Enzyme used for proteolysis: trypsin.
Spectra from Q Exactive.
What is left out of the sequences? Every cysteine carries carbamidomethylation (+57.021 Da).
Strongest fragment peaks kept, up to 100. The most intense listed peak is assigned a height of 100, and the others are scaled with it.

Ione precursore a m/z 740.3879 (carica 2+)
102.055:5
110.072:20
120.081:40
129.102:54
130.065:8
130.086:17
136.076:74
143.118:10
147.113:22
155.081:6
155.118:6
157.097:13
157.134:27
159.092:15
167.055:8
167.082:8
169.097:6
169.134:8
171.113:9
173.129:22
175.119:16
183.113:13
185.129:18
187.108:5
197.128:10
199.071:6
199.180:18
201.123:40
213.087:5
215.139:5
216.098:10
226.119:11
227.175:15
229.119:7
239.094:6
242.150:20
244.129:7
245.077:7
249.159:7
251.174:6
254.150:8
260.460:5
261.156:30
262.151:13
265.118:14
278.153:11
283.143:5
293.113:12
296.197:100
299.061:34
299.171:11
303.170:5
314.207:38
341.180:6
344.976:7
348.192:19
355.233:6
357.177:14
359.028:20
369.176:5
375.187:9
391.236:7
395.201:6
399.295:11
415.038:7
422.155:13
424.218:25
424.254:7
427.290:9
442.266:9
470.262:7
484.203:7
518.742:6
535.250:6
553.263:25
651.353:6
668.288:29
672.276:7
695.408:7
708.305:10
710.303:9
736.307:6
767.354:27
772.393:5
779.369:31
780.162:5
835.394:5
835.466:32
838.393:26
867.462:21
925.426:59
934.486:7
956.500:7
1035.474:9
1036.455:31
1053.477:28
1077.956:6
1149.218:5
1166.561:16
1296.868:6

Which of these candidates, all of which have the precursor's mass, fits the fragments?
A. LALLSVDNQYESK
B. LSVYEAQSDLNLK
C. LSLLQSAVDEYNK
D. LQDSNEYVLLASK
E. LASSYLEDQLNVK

C

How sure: 0.99
Ion assignments: 296.197: b3-H2O; 136.076: imm. Y; 925.426: y8; 129.102: y1-H2O; 201.123: b2; 314.207: b3; 1036.455: y9-NH3; 261.156: y2; 668.288: y5; 1053.477: y9; 767.354: y6; 838.393: y7; 553.263: y4; 424.218: y3; 147.113: y1; 173.129: a2; 242.150: LQ internal; 199.180: LL-CO internal; 130.086: y1-NH3; 1166.561: y10; 227.175: LL internal; 265.118: EY-CO internal; 183.113: b2-H2O; 293.113: EY internal; 399.295: a4; 143.118: AV-CO internal; 216.098: QS internal; 1035.474: y9-H2O; 171.113: AV internal; 427.290: b4; 442.266: SLLQ internal; 245.077: DE internal; 244.129: y2-NH3; 695.408: b7-H2O; 355.233: LLQ internal; 535.250: y4-H2O; 102.055: imm. E